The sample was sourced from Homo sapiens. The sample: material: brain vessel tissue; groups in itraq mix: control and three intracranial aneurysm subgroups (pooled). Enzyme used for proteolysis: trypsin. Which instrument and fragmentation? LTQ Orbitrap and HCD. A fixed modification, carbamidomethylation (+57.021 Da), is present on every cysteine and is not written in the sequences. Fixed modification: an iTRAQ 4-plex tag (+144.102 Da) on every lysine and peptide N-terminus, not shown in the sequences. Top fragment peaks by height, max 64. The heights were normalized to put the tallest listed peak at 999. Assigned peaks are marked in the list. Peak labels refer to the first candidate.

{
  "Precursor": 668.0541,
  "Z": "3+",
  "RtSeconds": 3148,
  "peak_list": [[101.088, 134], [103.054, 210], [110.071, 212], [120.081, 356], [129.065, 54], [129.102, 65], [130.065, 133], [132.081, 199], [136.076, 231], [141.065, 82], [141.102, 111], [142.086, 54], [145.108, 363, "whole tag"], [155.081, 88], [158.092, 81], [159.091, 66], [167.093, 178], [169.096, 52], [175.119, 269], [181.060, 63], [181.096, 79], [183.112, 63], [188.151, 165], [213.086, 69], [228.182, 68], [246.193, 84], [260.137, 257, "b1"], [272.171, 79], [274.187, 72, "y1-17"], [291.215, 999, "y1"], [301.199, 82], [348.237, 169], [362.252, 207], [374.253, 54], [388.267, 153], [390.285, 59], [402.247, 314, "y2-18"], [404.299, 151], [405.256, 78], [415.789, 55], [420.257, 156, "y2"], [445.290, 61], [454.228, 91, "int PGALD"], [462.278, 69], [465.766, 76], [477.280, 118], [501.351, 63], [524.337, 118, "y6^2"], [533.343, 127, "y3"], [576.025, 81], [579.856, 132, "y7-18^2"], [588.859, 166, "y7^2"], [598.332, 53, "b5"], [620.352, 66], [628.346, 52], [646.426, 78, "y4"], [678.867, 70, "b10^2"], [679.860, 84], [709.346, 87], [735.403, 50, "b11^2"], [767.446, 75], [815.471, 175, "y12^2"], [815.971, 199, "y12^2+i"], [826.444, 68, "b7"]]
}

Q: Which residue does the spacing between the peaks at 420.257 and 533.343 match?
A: The match is leucine or isoleucine (L/I): gap 113.086, residue mass 113.084.

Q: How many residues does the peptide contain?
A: Number of residues: 14.

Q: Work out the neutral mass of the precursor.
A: M = (m/z − 1.00728) × 3 = 2001.140 Da.

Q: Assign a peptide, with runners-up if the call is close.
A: DLPGALDEKELIEK (99%)

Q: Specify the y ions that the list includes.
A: y1, y2, y3, y4, y6, y7 and y12.

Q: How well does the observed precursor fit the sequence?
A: Referenced to the computed m/z of 668.0526, the error is +2.3 ppm.

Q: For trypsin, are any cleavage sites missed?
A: 1 altogether: after K9.

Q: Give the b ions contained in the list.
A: b1, b5, b7, b10 and b11.